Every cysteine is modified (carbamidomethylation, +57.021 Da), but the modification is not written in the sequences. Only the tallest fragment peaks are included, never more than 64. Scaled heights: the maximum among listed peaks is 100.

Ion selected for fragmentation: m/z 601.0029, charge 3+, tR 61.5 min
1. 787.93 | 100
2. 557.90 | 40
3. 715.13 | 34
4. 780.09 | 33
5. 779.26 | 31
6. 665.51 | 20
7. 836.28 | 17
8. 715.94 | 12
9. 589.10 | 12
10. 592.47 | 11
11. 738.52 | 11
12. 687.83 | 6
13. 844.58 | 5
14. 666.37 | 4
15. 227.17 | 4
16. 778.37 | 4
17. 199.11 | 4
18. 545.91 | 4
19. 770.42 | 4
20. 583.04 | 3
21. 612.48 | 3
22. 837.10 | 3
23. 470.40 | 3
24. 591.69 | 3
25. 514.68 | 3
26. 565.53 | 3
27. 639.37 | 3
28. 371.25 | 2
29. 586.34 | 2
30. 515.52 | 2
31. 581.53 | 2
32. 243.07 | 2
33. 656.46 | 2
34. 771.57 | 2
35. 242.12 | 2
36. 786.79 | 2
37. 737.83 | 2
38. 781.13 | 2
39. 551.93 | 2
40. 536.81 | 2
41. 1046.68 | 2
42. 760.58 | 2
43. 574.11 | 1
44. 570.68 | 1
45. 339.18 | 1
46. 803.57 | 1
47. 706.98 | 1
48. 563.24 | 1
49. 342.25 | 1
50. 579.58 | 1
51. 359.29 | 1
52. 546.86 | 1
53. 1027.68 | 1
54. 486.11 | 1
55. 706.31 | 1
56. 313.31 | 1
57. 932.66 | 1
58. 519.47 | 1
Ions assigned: 612.48 is y5, 639.37 is y12²⁺, 687.83 is y13²⁺ +P, 738.52 is y14²⁺ +T, 787.93 is y15²⁺ +V, 844.58 is y16²⁺ +I, 227.17 is b2 +II, 545.91 is b11²⁺, 836.28 is y16-NH3²⁺, 586.34 is b12-H2O²⁺, 199.11 is a2, 779.26 is y15-H2O²⁺ or y15-NH3²⁺
Assignment: IIVTPHLGASTVEAQEK[Label:13C(6)15N(2)]
ID confidence: 0.99
Close rivals: none in contention
Molecular formula: C73[13C]6H133N19[15N]2O26
Mass error: -0.2 ppm
Explained intensity: 45%
Source protein: D-3-phosphoglycerate dehydrogenase (serA, A0A0H3KDB7)

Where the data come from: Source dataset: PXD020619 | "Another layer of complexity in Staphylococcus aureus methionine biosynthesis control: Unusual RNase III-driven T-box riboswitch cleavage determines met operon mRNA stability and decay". Organism of origin: Staphylococcus aureus subsp. aureus str. Newman. Proteins were subjected to digestion with trypsin. Precursor fragmentation: CID. The fragment scans are low resolution (about ±0.5 m/z).